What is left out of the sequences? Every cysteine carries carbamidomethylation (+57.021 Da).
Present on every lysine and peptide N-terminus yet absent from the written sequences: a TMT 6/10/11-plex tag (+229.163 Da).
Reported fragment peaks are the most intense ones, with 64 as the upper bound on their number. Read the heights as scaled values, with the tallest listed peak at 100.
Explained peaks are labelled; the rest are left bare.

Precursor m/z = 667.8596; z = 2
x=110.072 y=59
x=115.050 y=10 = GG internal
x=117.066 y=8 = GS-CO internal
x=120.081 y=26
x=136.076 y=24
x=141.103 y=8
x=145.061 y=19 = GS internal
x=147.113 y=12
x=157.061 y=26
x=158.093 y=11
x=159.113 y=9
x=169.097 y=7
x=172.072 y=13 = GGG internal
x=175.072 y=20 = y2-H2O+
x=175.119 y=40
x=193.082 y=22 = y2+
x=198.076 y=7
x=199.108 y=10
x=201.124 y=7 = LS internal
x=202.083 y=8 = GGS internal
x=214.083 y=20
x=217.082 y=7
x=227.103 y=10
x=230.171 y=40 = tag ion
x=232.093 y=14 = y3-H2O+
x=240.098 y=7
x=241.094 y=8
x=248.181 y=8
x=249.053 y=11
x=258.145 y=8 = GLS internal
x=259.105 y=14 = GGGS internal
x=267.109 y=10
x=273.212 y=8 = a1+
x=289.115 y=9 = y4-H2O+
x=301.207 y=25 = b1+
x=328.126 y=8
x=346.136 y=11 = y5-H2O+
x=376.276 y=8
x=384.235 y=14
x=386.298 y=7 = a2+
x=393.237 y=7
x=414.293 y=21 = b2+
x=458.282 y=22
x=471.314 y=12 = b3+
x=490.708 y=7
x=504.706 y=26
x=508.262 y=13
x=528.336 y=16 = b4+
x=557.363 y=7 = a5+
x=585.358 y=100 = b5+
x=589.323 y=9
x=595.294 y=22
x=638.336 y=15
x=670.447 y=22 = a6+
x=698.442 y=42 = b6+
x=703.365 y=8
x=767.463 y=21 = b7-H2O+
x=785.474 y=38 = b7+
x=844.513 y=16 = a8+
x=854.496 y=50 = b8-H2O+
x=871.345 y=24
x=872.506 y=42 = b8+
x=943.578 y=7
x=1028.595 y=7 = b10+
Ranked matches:
* AIGGGLSSVGGGSS (prob. 99%)
Formula: C52[13C]4H96N15[15N]O21
Explained intensity: 56%
Protein's organism: Homo sapiens
Cleavage: one end was not made by the enzyme
Order not shown by the fragments: V9-G10

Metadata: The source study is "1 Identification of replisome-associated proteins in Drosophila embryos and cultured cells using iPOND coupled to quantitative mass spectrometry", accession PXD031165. The specimen is from Drosophila melanogaster. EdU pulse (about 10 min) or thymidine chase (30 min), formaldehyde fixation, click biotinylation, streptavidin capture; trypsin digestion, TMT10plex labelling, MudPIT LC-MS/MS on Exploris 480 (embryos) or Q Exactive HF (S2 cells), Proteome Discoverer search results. Sample details: extract: iPOND streptavidin pull-down of EdU-labelled nascent chromatin; multiplexed conditions: EdU pulse and thymidine chase replicates. Proteins were subjected to digestion with trypsin. The spectra were recorded with HCD fragmentation.